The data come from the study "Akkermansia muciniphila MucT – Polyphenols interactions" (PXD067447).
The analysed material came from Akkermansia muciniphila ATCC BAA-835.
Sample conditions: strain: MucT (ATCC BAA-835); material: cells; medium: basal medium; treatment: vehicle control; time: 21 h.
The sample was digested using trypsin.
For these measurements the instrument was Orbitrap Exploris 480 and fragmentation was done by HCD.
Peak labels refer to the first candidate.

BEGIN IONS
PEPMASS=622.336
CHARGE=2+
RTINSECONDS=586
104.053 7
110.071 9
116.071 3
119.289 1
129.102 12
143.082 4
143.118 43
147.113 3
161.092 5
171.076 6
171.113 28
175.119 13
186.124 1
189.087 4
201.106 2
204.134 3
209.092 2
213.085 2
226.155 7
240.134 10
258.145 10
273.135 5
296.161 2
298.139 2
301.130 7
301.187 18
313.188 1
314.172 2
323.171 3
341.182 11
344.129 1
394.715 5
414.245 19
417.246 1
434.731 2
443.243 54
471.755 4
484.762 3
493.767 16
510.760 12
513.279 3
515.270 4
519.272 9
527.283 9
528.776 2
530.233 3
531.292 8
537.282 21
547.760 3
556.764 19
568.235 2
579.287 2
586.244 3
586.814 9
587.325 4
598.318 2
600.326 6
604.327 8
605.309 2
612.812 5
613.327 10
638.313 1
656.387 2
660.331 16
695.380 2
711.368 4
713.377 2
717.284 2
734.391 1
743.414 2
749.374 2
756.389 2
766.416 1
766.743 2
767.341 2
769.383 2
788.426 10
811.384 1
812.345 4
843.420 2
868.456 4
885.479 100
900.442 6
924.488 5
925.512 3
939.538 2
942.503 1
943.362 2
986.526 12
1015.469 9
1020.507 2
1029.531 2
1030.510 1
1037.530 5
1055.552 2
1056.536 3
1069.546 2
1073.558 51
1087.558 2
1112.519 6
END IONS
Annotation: {"y1 +R": 175.119, "y3 +IE": 417.246, "y4 +N": 531.292, "y5 +E": 660.331, "y6 +K": 788.426, "y6++": 394.715, "y7 +P": 885.479, "y7++": 443.243, "y8 +T": 986.526, "y8++": 493.767, "y9 +S": 1073.558, "y9++": 537.282, "y10++ +V": 586.814, "b2 +AV": 171.113, "b3 +S": 258.145, "b7": 713.377, "b10 +NIE": 1069.546, "y4-H2O": 513.279, "y7-NH3": 868.456, "y7-NH3++": 434.731, "y8-H2O++": 484.762, "y9-H2O": 1055.552, "y9-NH3": 1056.536, "b3-H2O": 240.134, "b4-H2O": 341.182, "a2": 143.118, "precursor-H2O++": 613.327, "int. ST-CO": 161.092, "int. ST-H2O": 171.076, "int. ST": 189.087, "int. PK": 226.155, "int. PKENIE": 711.368}
Plausible peptides:
* AVSTPKENIER - 0.99
Modified residues: none; Elemental formula: C52H90N16O19; Monoisotopic mass: 1242.6568 Da; Share of listed intensity explained: 63%; Order not shown by the fragments: I9-E10
Probably mixed in: MPDGSTQPEPGK, 2+, precursor 622.28. Ions: y1 147.113, y2 204.134, y3 301.187, b3 344.129, y5 527.283, b7 717.284, y7 756.389, y8 843.420, y9 900.442, y10 1015.469, y11 1112.519